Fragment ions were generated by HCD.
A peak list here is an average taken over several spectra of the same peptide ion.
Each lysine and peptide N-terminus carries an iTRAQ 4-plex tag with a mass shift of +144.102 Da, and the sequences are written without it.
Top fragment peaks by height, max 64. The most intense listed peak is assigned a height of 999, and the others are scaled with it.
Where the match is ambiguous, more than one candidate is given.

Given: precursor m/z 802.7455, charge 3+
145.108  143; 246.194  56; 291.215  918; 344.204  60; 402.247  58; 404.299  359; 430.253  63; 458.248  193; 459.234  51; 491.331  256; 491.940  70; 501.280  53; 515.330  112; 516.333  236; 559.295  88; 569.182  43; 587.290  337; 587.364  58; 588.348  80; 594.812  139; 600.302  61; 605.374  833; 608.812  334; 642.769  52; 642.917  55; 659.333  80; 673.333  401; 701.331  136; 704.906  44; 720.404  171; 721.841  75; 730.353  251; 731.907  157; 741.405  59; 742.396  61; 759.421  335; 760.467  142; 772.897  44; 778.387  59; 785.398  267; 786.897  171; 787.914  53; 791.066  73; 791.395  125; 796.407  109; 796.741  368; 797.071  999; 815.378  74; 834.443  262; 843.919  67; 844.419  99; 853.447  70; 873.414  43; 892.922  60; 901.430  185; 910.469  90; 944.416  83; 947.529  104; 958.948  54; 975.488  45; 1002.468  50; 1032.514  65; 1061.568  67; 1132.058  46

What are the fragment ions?
291.215 is y1 +K, 404.299 is y2 +I, 491.331 is y3 +S, 605.374 is y4 +N, 720.404 is y5 +D, 834.443 is y6 +N, 947.529 is y7 +L, 1061.568 is y8 +N, 731.907 is y10++ +KE, 853.447 is y12++ +NE, 910.469 is y13++ +N, 344.204 is b2 +AQ, 458.248 is b3 +N, 587.290 is b4 +E, 701.331 is b5 +N, 815.378 is b6 +N, 944.416 is b7 +E, 608.812 is b8++ +K, 673.333 is b9++ +E, 730.353 is b10++ +N, 786.897 is b11++ +L, 843.919 is b12++ +N, 901.430 is b13++ +D, 587.364 is y4-H2O, 588.348 is y4-NH3, 787.914 is y11-NH3++, 600.302 is b8-NH3++, 721.841 is b10-NH3++, 778.387 is b11-NH3++, 892.922 is b13-NH3++, 430.253 is a3, 559.295 is a4, 796.741 is prec-H2O+++, 797.071 is prec-NH3+++, 402.247 is int(EK), 145.108 is whole tag, 844.419 is b12++ isotope

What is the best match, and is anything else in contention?
AQNENNEKENLNDNSIK [99%]

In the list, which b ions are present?
b2, b3, b4, b5, b6, b7, b8, b9, b10, b11, b12 and b13.

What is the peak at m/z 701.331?
Assignment for m/z 701.331: b5, i.e. the first 5 residues (AQNEN), charge 1+.

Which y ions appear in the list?
y1, y2, y3, y4, y5, y6, y7, y8, y10, y12 and y13.